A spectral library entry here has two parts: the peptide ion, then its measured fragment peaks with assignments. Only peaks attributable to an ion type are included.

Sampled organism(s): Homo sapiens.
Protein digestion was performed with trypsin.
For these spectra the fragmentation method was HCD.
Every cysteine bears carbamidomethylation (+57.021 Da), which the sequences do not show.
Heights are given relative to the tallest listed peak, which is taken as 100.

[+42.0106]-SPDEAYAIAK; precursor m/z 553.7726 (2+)
102.055,51 "a1"
129.102,65 "y1-H2O"
130.086,22 "y1-NH3"
136.076,100 "imm Y"
147.113,52 "y1"
157.133,16 "int(AI-CO)"
185.129,8 "int(AI)"
199.108,20 "a2"
201.125,14 "y2-NH3"
207.113,15 "int(AY-CO)"
209.092,42 "b2-H2O"
213.087,23 "int(PD)"
217.082,13 "int(DE-CO)"
218.150,40 "y2"
227.106,14 "b2"
235.108,8 "int(AY)"
245.077,17 "int(DE)"
316.113,14 "int(DEA)"
324.120,20 "b3-H2O"
331.235,17 "y3"
342.132,9 "b3"
402.274,22 "y4"
413.167,8 "int(PDEA)"
489.251,66 "y9++"
524.206,9 "b5-H2O"
544.767,14 "precursor-H2O++"
565.343,18 "y5"
636.380,28 "y6"
647.269,17 "int(PDEAYA)"
765.428,28 "y7"
880.440,100 "y8"
977.516,22 "y9"
Assignment confidence: near certain, 99%

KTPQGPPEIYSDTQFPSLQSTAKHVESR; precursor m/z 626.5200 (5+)
101.071,10 "imm Q"
110.072,4 "imm H"
120.081,36 "imm F"
136.076,37 "imm Y"
173.129,4 "int(SL-CO)"
175.119,4 "y1"
185.092,2 "int(PS)"
189.088,3 "int(ST)"
201.124,4 "int(SL)"
227.103,2 "int(PE)"
229.118,2 "int(VE)"
230.113,4 "int(TQ)"
230.150,4 "b2"
251.103,3 "int(YS)"
262.151,8 "y2"
304.113,2 "int(SDT)"
305.171,3 "b6++"
314.165,2 "y5++"
340.188,2 "int(PEI)"
344.692,3 "b7-H2O++"
418.219,2 "b8++"
480.592,22 "y13+++"
494.272,3 "b5-H2O"
507.769,4 "y9++"
512.284,4 "b5"
529.615,9 "y14+++"
556.292,2 "b10++"
571.801,3 "y10++"
628.335,4 "y11++"
671.857,9 "y12++"
672.357,11 "y12++ M+1"
698.840,3 "b13-H2O++"
711.376,12 "y13-H2O++"
720.384,100 "y13++"
793.918,37 "y14++"
835.431,30 "b8"
857.946,9 "y15++"
908.476,4 "y16++"
948.515,15 "b9"
965.984,3 "y17++"
1009.496,11 "y18++"
Assignment confidence: near certain, 99%

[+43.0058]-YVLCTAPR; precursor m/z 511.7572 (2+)
185.164,4 "int(VL-CO)"
207.076,71 "b1"
213.160,3 "int(VL)"
246.127,2 "int(LC-CO)"
255.145,10 "y2-NH3"
272.171,16 "y2"
274.121,5 "int(LC)"
278.150,3 "a2"
302.646,5 "y5++"
306.144,39 "b2"
326.180,2 "y3-NH3"
343.208,10 "y3"
359.191,4 "y6++"
419.225,7 "b3"
426.246,2 "y4-H2O"
444.255,33 "y4"
586.274,3 "y5-H2O"
587.257,2 "y5-NH3"
604.285,78 "y5"
699.357,2 "y6-H2O"
717.368,100 "y6"
816.437,37 "y7"
Assignment confidence: near certain, 99%